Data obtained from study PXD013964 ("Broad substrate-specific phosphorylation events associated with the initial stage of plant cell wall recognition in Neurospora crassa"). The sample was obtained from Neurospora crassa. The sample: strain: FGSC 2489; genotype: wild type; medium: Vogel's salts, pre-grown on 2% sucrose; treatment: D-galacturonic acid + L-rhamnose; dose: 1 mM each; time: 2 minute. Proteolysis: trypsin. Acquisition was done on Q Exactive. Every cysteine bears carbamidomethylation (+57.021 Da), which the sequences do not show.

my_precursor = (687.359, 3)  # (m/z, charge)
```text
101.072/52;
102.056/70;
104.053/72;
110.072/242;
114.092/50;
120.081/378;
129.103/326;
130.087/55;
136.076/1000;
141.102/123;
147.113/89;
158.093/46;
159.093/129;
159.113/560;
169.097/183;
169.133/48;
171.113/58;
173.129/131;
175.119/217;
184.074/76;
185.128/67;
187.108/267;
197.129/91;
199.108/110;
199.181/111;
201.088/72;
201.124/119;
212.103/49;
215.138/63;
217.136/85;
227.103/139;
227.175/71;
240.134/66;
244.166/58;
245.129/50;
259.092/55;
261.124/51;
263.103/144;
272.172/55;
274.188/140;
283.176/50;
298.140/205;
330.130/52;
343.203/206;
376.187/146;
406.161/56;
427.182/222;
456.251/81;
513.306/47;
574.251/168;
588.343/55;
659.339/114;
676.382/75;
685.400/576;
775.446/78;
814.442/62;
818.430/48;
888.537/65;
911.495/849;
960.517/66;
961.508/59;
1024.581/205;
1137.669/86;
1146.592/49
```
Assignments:
mz,ion
102.056,imm. E
120.081,imm. F
136.076,imm. Y
158.093,y1-17
159.113,a2
169.097,b2-18
175.119,y1
187.108,b2
199.108,int PE-28
199.181,int LL-28
201.088,int AE
227.103,int PE
227.175,int LL
259.092,int EE
261.124,int YP
274.188,y2
283.176,int PGK
298.140,int PAE
330.130,int AEE
343.203,y6^2
406.161,int EEF
427.182,int PAEE
456.251,y8^2
574.251,int PAEEF
588.343,y5
685.400,y6
814.442,y7
911.495,y8
1024.581,y9
1137.669,y10
Proposed peptides:
1) SVYPAEEFLLPEPGKEVR, very strong, 99%
Formula: C95H146N22O29
Explained intensity: 68%
Backbone bonds with an ion: 9 of 17
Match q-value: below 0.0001
Protein: Aspartate--tRNA ligase, cytoplasmic (NCU00915, Q7SFD2)
Protein positions: 414-431
Protein's organism: Neurospora crassa
Order not fixed by the main ion series: S1-V2, Y3-F8, G14-E16